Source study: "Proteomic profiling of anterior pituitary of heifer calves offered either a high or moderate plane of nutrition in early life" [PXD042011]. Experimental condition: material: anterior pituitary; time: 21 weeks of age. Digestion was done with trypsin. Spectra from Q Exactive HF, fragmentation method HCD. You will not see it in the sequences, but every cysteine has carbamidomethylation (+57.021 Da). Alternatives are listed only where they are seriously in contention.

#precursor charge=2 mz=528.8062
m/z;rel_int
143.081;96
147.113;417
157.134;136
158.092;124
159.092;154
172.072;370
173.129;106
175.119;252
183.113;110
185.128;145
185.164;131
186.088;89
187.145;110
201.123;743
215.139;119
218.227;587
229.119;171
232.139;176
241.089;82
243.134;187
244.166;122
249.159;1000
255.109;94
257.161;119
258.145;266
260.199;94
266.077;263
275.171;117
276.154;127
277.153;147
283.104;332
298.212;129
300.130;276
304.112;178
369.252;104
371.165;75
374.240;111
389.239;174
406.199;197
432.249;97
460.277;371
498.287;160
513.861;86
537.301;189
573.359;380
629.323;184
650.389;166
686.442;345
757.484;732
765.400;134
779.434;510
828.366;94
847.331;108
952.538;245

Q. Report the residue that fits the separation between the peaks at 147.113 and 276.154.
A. Taking the difference yields 129.041, in agreement with glutamate (E), residue mass 129.043.

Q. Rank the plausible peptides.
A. NGQALLALEK - high

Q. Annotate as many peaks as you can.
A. 147.113 is y1 | 172.072 is b2 | 258.145 is y2-H2O | 276.154 is y2 | 283.104 is b3-NH3 | 298.212 is int ALL | 300.130 is b3 | 369.252 is int ALLA | 371.165 is b4 | 389.239 is y3 | 460.277 is y4 | 573.359 is y5 | 686.442 is y6 | 757.484 is y7
Another precursor seems to contribute: YIEIYVQK (2+, m/z 528.29): 275.171 is y2 | 277.153 is b2 | 374.240 is y3 | 406.199 is b3 | 537.301 is y4 | 650.389 is y5 | 779.434 is y6